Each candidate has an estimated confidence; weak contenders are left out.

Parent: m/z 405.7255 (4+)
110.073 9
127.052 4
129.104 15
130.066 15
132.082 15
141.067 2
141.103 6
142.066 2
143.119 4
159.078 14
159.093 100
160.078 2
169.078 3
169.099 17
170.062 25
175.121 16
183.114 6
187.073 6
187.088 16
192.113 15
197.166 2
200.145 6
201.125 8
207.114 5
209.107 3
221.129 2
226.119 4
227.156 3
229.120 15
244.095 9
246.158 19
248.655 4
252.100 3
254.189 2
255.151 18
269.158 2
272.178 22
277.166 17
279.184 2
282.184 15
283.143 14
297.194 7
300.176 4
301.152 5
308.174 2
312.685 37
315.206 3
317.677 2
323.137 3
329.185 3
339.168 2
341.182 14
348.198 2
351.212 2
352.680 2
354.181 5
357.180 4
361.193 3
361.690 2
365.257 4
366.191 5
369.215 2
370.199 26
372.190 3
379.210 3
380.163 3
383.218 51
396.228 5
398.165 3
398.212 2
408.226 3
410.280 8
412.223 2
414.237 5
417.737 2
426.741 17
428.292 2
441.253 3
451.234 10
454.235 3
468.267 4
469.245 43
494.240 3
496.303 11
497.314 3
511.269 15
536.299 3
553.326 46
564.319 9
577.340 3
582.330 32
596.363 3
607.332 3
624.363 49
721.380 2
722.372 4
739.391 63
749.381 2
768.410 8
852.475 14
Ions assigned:
| m/z | ion |
|---|---|
| 175.121 | y1 |
| 246.158 | y2 |
| 383.218 | y3 |
| 192.113 | y3(2+) |
| 496.303 | y4 |
| 248.655 | y4(2+) |
| 553.326 | y5 |
| 277.166 | y5(2+) |
| 624.363 | y6 |
| 312.685 | y6(2+) |
| 739.391 | y7 |
| 370.199 | y7(2+) |
| 852.475 | y8 |
| 426.741 | y8(2+) |
| 301.152 | b3 |
| 469.245 | b5 |
| 582.330 | b6 |
| 768.410 | b7 |
| 441.253 | b8(2+) |
| 366.191 | y3-NH3 |
| 536.299 | y5-NH3 |
| 607.332 | y6-NH3 |
| 721.380 | y7-H2O |
| 361.193 | y7-H2O(2+) |
| 361.690 | y7-NH3(2+) |
| 417.737 | y8-H2O(2+) |
| 511.269 | y9-NH3(2+) |
| 283.143 | b3-H2O |
| 451.234 | b5-H2O |
| 226.119 | b5-H2O(2+) |
| 564.319 | b6-H2O |
| 141.103 | PA-CO internal |
| 159.078 | DA-CO internal |
| 169.099 | PA internal |
| 187.073 | DA internal |
| 201.125 | LD-CO internal |
| 209.107 | HA internal |
| 229.120 | LD internal |
| 244.095 | DAG internal |
| 282.184 | PAI internal |
| 297.194 | KPA internal |
| 308.174 | GIH internal |
| 341.182 | DKP internal |
| 357.180 | LDAG internal |
| 379.210 | AGIH internal |
| 410.280 | KPAI internal |
| 412.223 | DKPA internal |
| 468.267 | PAIW internal |
| 110.073 | H immonium |
| 159.093 | W immonium |
Suggested sequence: GDKPAIWLDAGIHAR - 0.99
Calculated mass: 1618.8580 Da; Error: +9.2 ppm; Cleavages seen: 11 of 14; Taxon: Homo sapiens; Precursor neutral mass: 1618.873 Da

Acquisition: The analysed material came from Homo sapiens. Spectra were acquired by HCD fragmentation.